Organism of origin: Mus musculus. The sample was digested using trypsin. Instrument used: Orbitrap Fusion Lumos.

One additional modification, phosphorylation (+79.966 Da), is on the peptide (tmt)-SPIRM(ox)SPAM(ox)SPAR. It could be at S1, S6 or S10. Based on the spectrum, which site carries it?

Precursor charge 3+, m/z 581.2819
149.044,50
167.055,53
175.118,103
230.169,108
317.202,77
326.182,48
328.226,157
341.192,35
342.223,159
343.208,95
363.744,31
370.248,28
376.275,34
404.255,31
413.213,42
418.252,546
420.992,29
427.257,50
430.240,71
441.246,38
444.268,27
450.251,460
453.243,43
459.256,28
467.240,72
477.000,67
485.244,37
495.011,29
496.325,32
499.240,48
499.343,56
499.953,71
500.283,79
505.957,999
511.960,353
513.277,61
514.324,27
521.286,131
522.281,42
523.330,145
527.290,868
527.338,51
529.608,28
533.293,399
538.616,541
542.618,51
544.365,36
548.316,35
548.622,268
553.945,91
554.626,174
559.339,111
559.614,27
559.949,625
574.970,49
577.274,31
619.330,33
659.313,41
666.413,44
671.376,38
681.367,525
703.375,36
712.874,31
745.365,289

Supporting ion data: y4 at 430.240, b6^2 at 499.240 and y7 at 745.365. Fit: S6, not S10. There is a fit between b1 at 317.202, b4^2 at 342.223 and b3 at 527.338 and S6, and none between b1 at 317.202, b4^2 at 342.223 and b3 at 527.338 and S1. The site of modification is S6; the peptide is (tmt)-SPIRM(ox)S(ph)PAM(ox)SPAR.

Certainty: 0.99
What each peak is: 175.12: y1; 230.17: tag ion; 317.20: b1; 326.18: y3-NH3; 342.22: b4^2; 343.21: y3; 413.21: y4-NH3; 430.24: y4; 450.25: b6-H3PO4^2; 499.24: b6^2; 499.34: a3; 513.28: y5-CH4SO; 527.34: b3; 548.62: prec-H3PO4^3; 559.95: prec-CH4SO^3; 577.27: y5; 666.41: b4-NH3; 681.37: y7-CH4SO; 745.37: y7